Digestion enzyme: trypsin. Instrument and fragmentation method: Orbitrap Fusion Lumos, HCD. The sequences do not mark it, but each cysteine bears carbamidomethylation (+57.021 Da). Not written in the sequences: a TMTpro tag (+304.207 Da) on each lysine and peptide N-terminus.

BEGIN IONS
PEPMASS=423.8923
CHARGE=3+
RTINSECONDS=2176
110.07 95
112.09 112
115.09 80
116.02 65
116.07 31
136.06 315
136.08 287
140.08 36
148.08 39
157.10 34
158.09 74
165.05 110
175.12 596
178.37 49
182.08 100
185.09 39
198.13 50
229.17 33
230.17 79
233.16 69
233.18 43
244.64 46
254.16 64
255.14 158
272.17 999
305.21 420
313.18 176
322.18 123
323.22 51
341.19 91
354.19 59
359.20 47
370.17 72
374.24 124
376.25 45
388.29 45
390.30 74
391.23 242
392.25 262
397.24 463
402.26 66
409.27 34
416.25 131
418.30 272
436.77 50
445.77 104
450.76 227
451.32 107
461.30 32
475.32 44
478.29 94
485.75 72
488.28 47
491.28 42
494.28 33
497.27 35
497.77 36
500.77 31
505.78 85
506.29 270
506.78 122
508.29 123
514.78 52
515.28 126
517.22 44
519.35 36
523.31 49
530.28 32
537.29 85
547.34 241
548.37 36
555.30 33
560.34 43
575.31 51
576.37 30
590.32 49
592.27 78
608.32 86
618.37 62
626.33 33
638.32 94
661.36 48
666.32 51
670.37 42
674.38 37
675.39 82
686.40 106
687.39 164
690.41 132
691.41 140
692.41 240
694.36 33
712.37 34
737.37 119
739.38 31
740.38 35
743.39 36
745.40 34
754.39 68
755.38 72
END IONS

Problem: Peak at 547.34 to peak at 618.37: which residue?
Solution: Gap of 71.03 observed, consistent with residue mass 71.04 for alanine (A).

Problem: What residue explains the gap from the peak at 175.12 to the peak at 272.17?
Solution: The peaks are 97.05 apart, matching proline (P) with residue mass 97.05.

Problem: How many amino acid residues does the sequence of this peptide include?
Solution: 8 amino acid residues.

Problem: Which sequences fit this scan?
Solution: LEAGRS(ph)PR
ID confidence: firm

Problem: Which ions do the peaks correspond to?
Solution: 112.09 is imm(R-17) | 158.09 is y1-17 | 175.12 is y1 | 254.16 is y2-18 | 255.14 is y2-17 | 272.17 is y2 | 305.21 is tag ion | 313.18 is y6-98^2+ | 341.19 is y3-98 | 390.30 is a1 | 391.23 is precursor-98^3+ | 416.25 is b5^2+ | 418.30 is b1 | 450.76 is b6-98^2+ | 519.35 is a2 | 547.34 is b2 | 618.37 is b3 | 675.39 is b4 | 754.39 is y7-98

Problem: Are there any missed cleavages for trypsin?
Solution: Missed after R5; count 1.

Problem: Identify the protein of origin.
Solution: Membrane-associated guanylate kinase, WW and PDZ domain-containing protein 1 (Magi1, Q6RHR9), residues 1445 to 1452.

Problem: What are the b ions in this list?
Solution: b1, b2, b3, b4 and b5.

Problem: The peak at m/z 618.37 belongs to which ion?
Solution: It is b3 at m/z 618.37: the first 3 residues (LEA), charge 1+.